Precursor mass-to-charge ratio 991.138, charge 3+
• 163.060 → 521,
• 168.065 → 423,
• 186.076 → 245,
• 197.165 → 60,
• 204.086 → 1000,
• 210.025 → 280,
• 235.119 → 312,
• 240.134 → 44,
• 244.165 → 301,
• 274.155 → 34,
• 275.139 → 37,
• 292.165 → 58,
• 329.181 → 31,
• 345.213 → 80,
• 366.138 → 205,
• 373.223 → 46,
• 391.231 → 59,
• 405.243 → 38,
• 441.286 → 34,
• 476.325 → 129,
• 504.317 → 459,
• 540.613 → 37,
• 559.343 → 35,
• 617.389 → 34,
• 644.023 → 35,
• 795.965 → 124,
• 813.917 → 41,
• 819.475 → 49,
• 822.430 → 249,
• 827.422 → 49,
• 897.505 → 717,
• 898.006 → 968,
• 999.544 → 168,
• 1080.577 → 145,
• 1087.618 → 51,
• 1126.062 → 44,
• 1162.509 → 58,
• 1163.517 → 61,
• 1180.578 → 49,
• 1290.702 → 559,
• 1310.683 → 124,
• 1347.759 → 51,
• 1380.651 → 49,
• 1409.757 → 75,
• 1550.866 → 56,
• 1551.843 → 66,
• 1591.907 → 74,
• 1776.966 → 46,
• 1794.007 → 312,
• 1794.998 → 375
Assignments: 244.17 is y2, 345.21 is y3, 559.34 is y5, 1087.62 is y10, 292.17 is b2, 391.23 is b3, 504.32 is b4, 819.48 is b7, 1347.76 is b12, 274.16 is b2-H2O, 275.14 is b2-NH3, 373.22 is b3-H2O, 476.33 is a4, 168.07 is HexNAc-2H2O, 186.08 is HexNAc-H2O, 204.09 is HexNAc, 366.14 is HexHexNAc, 795.97 is Y0(2+), 897.51 is Y1(2+), 1794.01 is Y1, 898.01 is Y1(2+) isotope, 1795.00 is Y1 isotope
Candidates, best first: {"KYVLPAFN(HexNAc2Hex6)VTLTPK picked at isotope +2": "very likely, 90%"}
Modified residues: an N-glycan of composition HexNAc2Hex6 on N8 | Chemical formula: C129H209N19O59 | Monoisotopic mass: 2968.3938 Da | Intensity explained: 63% | Cleavages seen: 7 of 13 | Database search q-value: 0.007 | From protein: Venom factor isoform X1 (LOC106592053, A0ABM3DZ83) | Position in protein: 270-283 | Order not shown by the fragments: K1-Y2, P5-F7, N8-V9, T10-L11, P13-K14

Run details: Origin (species): Salmo salar. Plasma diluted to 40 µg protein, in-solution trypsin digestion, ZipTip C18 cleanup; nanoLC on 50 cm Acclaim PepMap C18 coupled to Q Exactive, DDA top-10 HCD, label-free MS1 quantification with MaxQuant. Experimental condition: material: blood plasma. Digestion enzyme: trypsin. Which instrument? Q Exactive.